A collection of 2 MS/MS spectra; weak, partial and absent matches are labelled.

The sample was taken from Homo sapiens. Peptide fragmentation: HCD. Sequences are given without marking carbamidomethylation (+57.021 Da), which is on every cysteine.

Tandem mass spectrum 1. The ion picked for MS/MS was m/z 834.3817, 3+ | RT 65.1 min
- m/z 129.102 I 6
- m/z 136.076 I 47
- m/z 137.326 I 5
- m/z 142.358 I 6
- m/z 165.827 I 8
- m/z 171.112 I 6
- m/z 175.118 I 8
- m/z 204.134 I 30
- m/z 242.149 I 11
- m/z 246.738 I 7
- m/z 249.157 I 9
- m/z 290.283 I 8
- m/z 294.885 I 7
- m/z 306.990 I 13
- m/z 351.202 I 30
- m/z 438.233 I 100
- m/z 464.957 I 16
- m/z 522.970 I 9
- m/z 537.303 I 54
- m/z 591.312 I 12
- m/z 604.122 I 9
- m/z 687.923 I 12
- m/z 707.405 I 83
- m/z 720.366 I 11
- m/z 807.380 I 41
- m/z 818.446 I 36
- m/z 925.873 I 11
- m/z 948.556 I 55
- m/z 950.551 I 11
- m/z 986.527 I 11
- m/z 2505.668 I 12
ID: SCNGDSGGPLICN(deam)GYLQGLVSFGK
Confidence in the match: 0.45
Close rivals: SCN(deam)GDSGGPLICNGYLQGLVSFGK, 0.45
Annotation (first sequence):
- y1-H2O, 129.102
- Y immonium, 136.076
- internal GL, 171.112
- y2, 204.134
- internal LQ, 242.149
- y3, 351.202
- y4, 438.233
- y5, 537.303
- y7, 707.405
- y8-NH3, 818.446
- y9, 948.556

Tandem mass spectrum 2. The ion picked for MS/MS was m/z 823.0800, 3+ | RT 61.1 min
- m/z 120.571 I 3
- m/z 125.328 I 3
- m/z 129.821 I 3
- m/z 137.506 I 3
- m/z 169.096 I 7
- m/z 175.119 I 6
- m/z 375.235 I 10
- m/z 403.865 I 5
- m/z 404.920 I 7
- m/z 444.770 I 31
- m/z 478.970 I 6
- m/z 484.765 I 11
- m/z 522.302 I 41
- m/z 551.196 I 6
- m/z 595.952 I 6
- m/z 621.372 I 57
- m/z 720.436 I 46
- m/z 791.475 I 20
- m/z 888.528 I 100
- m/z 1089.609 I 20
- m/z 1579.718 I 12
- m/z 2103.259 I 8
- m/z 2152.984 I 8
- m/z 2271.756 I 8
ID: IKEYFYTSGKCSN(deam)PAVVFVTR
Confidence in the match: 0.60
Close rivals: IKEYFYTSGKCSNPAVVFVTR as its M+1 isotope, 0.30
Annotation (first sequence):
- internal PA, 169.096
- y1, 175.119
- y3, 375.235
- y8++, 444.770
- y4, 522.302
- y5, 621.372
- y6, 720.436
- y7, 791.475
- y8, 888.528
- b13, 1579.718